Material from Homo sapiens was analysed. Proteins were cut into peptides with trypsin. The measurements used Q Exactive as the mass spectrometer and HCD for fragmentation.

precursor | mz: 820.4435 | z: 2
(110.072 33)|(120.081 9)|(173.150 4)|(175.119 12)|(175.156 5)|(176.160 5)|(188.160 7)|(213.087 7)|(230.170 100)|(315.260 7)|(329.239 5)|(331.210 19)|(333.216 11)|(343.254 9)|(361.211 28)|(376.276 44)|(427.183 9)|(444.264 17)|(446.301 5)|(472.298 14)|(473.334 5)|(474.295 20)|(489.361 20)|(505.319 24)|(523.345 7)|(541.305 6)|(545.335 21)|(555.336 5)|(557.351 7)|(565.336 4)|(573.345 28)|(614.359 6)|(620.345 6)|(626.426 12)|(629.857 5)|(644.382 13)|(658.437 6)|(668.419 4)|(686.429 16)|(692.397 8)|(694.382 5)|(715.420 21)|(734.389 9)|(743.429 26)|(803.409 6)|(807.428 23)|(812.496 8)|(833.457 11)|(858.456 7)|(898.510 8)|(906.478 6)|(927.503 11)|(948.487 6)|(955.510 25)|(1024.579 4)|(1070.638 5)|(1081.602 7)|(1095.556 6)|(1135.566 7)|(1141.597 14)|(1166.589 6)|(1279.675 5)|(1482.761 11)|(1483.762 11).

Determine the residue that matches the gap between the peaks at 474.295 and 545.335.
The peaks are 71.040 apart, matching alanine (A) with residue mass 71.037.

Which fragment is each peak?
- y1 +K(tmt), 376.276
- y2 +E, 505.319
- y3 +D, 620.345
- y4 +N, 734.389
- y5 +V, 833.457
- y6 +D, 948.487
- y7 +F, 1095.556
- y8 +A, 1166.589
- y9 +L, 1279.675
- b1 +(tmt)-M, 361.211
- b2 +L, 474.295
- b3 +A, 545.335
- b4 +F, 692.397
- b5 +D, 807.428
- b8 +VND, 1135.566
- a1, 333.216
- a2, 446.301
- imm(F), 120.081
- cleaved tag, 230.170

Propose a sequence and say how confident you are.
(tmt)-MLAFDVNDEK(tmt)
Confidence: confident

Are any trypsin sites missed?
None.

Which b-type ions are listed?
b1, b2, b3, b4, b5 and b8.

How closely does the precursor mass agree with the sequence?
The deviation from the calculated m/z of 820.4419 is +1.9 ppm.